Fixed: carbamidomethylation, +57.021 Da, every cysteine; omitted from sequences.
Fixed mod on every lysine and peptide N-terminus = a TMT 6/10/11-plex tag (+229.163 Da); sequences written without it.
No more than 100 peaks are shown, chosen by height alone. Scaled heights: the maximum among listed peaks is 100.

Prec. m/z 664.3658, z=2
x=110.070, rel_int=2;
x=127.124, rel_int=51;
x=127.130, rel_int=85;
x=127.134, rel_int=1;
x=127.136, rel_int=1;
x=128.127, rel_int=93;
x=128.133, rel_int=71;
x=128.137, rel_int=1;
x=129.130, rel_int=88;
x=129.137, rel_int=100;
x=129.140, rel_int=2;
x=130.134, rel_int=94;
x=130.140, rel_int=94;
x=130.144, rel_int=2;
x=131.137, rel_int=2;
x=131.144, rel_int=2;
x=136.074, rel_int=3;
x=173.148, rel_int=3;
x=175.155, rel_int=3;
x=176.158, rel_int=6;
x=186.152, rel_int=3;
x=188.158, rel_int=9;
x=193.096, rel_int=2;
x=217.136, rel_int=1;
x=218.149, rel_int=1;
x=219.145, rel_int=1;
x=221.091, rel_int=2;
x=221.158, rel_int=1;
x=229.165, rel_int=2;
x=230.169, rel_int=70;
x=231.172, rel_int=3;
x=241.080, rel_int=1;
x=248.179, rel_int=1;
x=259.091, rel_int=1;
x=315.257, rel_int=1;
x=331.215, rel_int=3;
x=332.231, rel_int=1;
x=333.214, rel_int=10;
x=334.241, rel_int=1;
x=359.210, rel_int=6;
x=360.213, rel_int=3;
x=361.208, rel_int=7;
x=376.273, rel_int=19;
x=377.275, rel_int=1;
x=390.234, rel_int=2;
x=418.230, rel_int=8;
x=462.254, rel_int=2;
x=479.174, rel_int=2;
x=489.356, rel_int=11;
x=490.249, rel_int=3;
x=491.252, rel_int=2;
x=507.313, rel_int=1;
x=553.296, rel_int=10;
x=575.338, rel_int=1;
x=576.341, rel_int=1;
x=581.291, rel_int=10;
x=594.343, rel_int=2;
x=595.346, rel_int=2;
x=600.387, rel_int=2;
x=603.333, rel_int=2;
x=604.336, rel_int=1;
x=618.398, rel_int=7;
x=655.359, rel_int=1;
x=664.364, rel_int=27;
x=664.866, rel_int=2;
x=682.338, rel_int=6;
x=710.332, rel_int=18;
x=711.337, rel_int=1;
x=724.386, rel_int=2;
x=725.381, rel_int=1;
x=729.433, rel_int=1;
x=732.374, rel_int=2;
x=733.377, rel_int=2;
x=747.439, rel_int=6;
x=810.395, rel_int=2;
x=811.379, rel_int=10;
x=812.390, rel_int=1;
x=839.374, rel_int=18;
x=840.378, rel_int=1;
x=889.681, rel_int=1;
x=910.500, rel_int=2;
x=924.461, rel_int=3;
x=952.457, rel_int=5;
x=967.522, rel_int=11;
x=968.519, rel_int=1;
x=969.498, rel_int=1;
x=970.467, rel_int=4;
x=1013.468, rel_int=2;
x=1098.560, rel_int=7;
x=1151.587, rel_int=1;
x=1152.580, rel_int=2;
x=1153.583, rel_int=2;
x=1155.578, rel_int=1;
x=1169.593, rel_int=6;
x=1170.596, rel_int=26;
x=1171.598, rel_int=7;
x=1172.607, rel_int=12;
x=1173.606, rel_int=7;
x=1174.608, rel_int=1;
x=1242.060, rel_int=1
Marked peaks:
  376.273 y1
  489.356 y2
  618.398 y3
  747.439 y4
  910.500 y5
  967.522 y6
  361.208 b1
  418.230 b2
  581.291 b3
  710.332 b4
  839.374 b5
  952.457 b6
  600.387 y3-H2O
  729.433 y4-H2O
  333.214 a1
  390.234 a2
  553.296 a3
  682.338 a4
  811.379 a5
  924.461 a6
  655.359 precursor-H2O^2
  664.364 precursor^2
  479.174 GYEE internal
  136.074 Y immonium
  230.169 tag ion
  127.124 reporter ion
  127.130 reporter ion
  127.134 reporter ion
  127.136 reporter ion
  128.127 reporter ion
  128.133 reporter ion
  128.137 reporter ion
  129.130 reporter ion
  129.137 reporter ion
  129.140 reporter ion
  130.134 reporter ion
  130.140 reporter ion
  130.144 reporter ion
  131.137 reporter ion
  131.144 reporter ion
  231.172 tag ion+i
  377.275 y1+i
  664.866 precursor^2+i
  711.337 b4+i
  840.378 b5+i
  968.519 y6+i
Candidate peptides:
- MGYEELK	99%
Modified residues: only the fixed ones | Chemical formula: C54[13C]8H100N10[15N]2O17S | Bond coverage: 6 of 6 | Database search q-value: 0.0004 | Residues whose order the peaks leave open: none

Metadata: The proteins had been digested by trypsin. Acquired with HCD fragmentation.